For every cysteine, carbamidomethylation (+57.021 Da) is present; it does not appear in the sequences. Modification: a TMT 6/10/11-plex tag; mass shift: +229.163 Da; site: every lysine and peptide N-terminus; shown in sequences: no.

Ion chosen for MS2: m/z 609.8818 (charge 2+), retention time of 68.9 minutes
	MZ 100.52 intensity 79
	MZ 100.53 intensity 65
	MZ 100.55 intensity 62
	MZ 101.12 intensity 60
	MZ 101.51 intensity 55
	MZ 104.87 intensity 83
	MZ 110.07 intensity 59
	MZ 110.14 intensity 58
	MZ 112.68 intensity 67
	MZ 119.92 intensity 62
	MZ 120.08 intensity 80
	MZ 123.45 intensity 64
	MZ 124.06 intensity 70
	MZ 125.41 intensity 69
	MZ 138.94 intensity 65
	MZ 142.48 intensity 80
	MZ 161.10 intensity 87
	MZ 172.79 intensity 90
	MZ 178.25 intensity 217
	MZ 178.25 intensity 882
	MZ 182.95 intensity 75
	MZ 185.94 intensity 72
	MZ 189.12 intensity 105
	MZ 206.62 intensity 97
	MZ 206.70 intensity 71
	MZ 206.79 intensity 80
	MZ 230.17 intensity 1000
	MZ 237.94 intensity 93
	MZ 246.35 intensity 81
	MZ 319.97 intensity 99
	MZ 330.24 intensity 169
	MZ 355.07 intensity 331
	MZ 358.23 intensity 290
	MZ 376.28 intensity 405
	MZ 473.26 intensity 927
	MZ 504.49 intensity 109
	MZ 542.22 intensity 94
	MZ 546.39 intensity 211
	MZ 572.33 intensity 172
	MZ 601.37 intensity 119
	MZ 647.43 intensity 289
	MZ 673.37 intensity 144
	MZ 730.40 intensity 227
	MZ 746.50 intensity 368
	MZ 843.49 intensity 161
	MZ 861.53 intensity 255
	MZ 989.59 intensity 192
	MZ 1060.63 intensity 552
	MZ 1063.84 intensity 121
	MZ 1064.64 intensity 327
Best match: QDVTGLK
Probability: 50%
Not ruled out: QDVTGIK 50%
Leucine and isoleucine cannot be told apart here.
Measured neutral mass: 1217.749 Da
Peak assignments for the first candidate: 376.28 [y1]; 546.39 [y3]; 647.43 [y4]; 746.50 [y5]; 861.53 [y6]; 358.23 [b1]; 473.26 [b2]; 572.33 [b3]; 673.37 [b4]; 730.40 [b5]; 843.49 [b6]; 330.24 [a1]; 601.37 [precursor-NH3++]; 230.17 [cleaved tag]

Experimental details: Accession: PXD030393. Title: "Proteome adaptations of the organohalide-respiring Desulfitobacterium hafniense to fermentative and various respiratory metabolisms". The sample under study is from Desulfitobacterium hafniense DCB-2. Conditions of this sample: strain: DCB-2; material: cells; extract: OFF-Gel peptide fraction; fraction: 03. The proteins had been digested by trypsin. Note that the data were acquired on Orbitrap Fusion Lumos with HCD fragmentation.